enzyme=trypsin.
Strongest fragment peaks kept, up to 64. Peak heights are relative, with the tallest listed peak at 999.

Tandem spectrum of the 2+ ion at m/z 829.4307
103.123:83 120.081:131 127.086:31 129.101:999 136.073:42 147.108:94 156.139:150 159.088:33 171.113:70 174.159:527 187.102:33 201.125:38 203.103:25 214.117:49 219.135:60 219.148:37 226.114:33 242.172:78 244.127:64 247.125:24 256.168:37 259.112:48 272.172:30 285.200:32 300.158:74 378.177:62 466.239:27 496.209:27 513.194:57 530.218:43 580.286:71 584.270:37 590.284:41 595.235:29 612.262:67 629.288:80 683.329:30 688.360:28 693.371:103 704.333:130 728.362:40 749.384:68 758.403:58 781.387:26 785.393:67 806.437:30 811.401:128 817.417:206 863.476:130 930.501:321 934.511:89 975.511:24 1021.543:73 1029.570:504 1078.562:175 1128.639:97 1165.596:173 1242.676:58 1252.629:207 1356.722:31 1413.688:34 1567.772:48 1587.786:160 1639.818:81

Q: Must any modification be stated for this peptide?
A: No, none.

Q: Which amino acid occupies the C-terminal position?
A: R, arginine.

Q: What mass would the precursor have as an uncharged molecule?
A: It comes to 1656.847 Da, via (m/z − 1.00728) × 2.

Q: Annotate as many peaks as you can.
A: 1029.570 -> y10, 930.501 -> y9, 817.417 -> y8, 704.333 -> y7, 1128.639 -> y11, 629.288 -> b6, 612.262 -> b6-NH3, 1242.676 -> y12, 513.194 -> b5-NH3, 530.218 -> b5, 590.284 -> y6, 728.362 -> b7, 1356.722 -> y13, 272.172 -> y2

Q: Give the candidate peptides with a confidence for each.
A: SDVNNVVILNSSGSPR (confidence 99%)